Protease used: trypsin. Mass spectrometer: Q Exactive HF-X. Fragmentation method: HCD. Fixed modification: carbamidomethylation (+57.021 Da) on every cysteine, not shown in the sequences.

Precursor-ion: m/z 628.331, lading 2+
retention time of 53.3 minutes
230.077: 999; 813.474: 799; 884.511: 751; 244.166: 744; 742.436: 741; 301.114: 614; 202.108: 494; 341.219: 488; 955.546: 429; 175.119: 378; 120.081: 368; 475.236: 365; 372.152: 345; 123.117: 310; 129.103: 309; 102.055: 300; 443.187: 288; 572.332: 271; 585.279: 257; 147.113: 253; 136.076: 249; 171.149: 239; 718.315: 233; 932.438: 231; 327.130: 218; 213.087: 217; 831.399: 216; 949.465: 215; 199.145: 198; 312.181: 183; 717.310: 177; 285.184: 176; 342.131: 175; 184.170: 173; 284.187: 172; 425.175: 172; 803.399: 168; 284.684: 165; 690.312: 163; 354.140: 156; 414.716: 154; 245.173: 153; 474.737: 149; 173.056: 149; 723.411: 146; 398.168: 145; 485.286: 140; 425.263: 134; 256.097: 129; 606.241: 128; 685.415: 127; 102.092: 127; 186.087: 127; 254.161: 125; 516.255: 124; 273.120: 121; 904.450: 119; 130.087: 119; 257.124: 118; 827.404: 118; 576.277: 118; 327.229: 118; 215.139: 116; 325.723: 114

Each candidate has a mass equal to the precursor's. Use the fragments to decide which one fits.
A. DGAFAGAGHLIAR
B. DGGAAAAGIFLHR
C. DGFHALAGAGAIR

Answer: B
b and y ions matched to peaks: 2 for A, 15 for B and 2 for C.

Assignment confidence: very high
Fragment assignments:
120.081 imm. F
173.056 b2
175.119 y1
186.087 int(GGA)
230.077 b3
257.124 int(GGAA)
273.120 a4
301.114 b4
312.181 y2
354.140 b5-H2O
372.152 b5
425.175 b6-H2O
425.263 y3
443.187 b6
572.332 y4
685.415 y5
742.436 y6
813.474 y7
831.399 b10
884.511 y8
955.546 y9